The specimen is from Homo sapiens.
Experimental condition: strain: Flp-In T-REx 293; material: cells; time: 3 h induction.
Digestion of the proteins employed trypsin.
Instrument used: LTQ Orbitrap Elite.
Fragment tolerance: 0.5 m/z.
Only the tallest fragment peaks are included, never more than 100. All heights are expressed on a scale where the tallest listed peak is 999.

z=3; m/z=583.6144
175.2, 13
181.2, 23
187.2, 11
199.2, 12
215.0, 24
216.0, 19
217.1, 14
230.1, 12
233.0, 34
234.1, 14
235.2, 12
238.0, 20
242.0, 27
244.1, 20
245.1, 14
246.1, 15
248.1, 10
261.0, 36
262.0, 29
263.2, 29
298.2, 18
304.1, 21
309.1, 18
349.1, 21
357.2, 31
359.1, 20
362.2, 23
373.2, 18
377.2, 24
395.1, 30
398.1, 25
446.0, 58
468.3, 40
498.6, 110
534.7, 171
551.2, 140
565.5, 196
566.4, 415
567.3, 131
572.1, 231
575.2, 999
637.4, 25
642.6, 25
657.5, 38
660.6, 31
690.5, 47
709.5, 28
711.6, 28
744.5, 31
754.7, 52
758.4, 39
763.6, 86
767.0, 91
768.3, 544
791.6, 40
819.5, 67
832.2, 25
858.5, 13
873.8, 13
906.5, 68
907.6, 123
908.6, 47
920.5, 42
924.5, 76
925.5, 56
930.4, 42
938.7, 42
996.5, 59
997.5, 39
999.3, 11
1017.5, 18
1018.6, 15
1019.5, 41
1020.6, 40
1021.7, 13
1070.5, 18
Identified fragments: -
Best hit: unidentified